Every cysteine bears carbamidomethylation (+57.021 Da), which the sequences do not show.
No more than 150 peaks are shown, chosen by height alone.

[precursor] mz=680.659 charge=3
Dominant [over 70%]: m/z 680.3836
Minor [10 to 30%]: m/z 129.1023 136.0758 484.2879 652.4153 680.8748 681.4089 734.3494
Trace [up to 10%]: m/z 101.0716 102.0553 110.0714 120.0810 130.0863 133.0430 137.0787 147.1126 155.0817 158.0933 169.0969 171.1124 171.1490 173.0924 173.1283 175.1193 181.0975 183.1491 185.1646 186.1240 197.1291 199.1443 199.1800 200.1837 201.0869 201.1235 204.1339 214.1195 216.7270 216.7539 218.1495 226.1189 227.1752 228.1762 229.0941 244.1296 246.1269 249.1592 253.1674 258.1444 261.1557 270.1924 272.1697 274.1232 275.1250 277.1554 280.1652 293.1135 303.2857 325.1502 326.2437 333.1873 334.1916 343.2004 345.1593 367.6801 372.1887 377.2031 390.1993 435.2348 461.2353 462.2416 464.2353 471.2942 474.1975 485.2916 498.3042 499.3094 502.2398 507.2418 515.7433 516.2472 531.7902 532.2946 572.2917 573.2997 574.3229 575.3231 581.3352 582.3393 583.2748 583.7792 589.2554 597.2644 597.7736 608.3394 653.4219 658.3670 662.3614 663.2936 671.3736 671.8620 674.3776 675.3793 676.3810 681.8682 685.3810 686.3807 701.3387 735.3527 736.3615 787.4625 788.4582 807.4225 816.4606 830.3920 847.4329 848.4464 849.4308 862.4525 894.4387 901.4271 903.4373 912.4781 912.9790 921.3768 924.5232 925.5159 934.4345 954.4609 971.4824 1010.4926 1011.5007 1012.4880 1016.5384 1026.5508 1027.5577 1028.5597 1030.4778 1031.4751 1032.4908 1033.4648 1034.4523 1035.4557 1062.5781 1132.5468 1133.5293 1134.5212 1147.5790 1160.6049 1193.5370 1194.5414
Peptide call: KVDKN[Deamidated]DEAEYICIAENK
Certainty: 0.95
Calculated monoisotopic mass: 2038.9517 Da
Source protein: Neural cell adhesion molecule 1 (NCAM1, P13591)
Position in protein: 276-292
Neutral mass: 2038.955 Da
Order taken from the database: K1-D3, N5-D6
Peaks accounted for: y1 at 147.1126, y2 at 261.1557, y3 at 390.1993, y4 at 461.2353, y5 at 574.3229, y6 at 734.3494, y6^2+ at 367.6801, y7 at 847.4329, y8 at 1010.4926, b3 at 343.2004, b4 at 471.2942, b6 at 701.3387, b7 at 830.3920, b8 at 901.4271, b9 at 1030.4778, b9^2+ at 515.7433, b10 at 1193.5370, b10^2+ at 597.2644, y1-H2O at 129.1023, y1-NH3 at 130.0863, y2-NH3 at 244.1296, y3-H2O at 372.1887, internal-CIA at 345.1593, imm. E at 102.0553, imm. C(cam) at 133.0430, imm. Y at 136.0758, imm. Y 13C at 137.0787, y4 13C at 462.2416, b9^2+ 13C at 516.2472, y5 13C at 575.3231, y6 13C at 735.3527, y6 13C2 at 736.3615, y8 13C at 1011.5007, b9 13C at 1031.4751, b10 13C at 1194.5414

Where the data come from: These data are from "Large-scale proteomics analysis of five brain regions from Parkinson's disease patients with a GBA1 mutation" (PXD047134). The material is from Homo sapiens. Conditions of this sample: material: brain tissue; clinical group: idiopathic Parkinson's disease. Protease used: trypsin. The instrument in this experiment was Q Exactive HF; ions were fragmented by HCD.